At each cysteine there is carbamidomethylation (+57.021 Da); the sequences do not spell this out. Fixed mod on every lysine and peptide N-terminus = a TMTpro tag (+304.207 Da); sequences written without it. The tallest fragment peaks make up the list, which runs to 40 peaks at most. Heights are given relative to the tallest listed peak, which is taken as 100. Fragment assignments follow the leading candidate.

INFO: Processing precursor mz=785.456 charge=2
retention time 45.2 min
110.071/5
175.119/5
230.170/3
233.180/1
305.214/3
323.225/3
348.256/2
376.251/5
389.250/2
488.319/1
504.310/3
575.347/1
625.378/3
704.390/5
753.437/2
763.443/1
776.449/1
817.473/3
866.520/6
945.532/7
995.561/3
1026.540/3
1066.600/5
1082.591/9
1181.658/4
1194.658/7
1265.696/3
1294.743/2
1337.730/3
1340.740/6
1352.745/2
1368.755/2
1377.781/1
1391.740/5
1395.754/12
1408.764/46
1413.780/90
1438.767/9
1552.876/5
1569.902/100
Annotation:
y1 175.12
y3 389.25
y4 488.32
y5 625.38
y6 753.44
y7 866.52
y8 995.56
y9 1066.60
y10 1194.66
b1 376.25
b2 504.31
b3 575.35
b4 704.39
b5 817.47
b6 945.53
b7 1082.59
b8 1181.66
b9 1294.74
b10-H2O 1377.78
a1 348.26
precursor-H2O²⁺ 776.45
precursor 1569.90
Imm-H 110.07
whole tag 305.21
Likeliest peptide: AQAEIQHVLTR, probability 0.99
Modified residues: only the fixed ones
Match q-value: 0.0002
From protein: Sphingomyelin phosphodiesterase 2 (Smpd2, Q9ET64)
Position in protein: 385-395

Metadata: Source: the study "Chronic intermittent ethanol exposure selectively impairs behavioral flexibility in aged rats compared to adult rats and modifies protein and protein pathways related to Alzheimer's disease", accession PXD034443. Organism: Rattus norvegicus. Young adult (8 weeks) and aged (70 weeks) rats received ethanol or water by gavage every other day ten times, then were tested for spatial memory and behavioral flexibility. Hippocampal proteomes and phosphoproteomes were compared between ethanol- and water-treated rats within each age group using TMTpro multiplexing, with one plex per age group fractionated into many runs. Sample details: material: hippocampus; time: young adult (8 weeks old at start); tmt mix: ethanol gavage and water gavage rats; fraction: 23. Proteolysis was carried out with trypsin. Tandem mass spectra were obtained on Q Exactive HF.